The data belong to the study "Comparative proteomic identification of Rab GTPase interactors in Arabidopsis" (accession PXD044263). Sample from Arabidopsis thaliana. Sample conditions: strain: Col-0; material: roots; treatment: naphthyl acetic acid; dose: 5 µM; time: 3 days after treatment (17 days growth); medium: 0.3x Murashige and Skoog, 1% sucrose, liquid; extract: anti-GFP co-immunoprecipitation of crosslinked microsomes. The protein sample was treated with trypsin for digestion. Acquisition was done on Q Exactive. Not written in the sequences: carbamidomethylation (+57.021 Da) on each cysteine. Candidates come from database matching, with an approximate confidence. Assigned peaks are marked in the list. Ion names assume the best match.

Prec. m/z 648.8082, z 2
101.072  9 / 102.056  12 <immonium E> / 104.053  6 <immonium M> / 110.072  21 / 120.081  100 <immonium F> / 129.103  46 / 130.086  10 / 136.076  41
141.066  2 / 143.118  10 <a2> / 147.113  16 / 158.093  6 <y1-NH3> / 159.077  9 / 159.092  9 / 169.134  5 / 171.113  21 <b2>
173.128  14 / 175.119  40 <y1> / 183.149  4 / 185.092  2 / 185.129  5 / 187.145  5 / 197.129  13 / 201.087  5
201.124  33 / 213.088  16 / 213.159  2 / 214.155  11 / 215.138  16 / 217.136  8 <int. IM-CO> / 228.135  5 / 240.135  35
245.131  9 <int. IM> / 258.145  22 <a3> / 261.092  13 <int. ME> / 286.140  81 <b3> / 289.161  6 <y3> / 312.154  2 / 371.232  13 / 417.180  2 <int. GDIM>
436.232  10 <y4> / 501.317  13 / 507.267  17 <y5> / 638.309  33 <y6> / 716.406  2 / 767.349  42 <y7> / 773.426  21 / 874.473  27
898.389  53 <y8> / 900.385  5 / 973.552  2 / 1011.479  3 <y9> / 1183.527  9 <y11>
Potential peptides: {"LGDIMEMAFGGR": "99%"}
Modified residues: none
Calculated monoisotopic mass: 1295.6002 Da
Explained intensity: 55%
Backbone bonds with an ion: 10 of 11